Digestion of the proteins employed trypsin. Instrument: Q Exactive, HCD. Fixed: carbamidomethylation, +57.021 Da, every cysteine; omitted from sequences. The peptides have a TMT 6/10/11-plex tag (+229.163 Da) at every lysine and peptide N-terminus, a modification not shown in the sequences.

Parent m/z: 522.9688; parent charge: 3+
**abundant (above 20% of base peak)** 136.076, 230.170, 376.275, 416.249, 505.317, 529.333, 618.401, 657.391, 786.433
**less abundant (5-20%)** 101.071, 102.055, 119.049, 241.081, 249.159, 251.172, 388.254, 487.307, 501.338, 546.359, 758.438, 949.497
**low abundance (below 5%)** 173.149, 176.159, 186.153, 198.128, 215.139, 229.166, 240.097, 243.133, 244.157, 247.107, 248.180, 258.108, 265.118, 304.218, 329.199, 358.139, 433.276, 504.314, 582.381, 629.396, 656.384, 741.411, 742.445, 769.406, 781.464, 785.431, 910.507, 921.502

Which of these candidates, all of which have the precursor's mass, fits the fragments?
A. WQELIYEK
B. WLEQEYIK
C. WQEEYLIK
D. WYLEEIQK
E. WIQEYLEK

The answer is WIQEYLEK, option E. Match counts for b and y ions: 5 for A, 5 for B, 2 for C, 2 for D and 10 for E.

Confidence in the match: 99%
Peak assignments:
| m/z | ion |
|---|---|
| 101.07 | Q immonium |
| 102.06 | E immonium |
| 136.08 | Y immonium |
| 215.14 | internal LE-CO |
| 230.17 | tag ion |
| 240.10 | internal QE-H2O |
| 243.13 | internal LE |
| 244.16 | y2-H2O 2+ |
| 258.11 | internal QE |
| 376.28 | y1 |
| 388.25 | a1 |
| 416.25 | b1 |
| 487.31 | y2-H2O |
| 501.34 | a2 |
| 505.32 | y2 |
| 529.33 | b2 |
| 618.40 | y3 |
| 629.40 | a3 |
| 657.39 | b3 |
| 758.44 | a4 |
| 769.41 | b4-NH3 |
| 781.46 | y4 |
| 786.43 | b4 |
| 910.51 | y5 |
| 921.50 | a5 |
| 949.50 | b5 |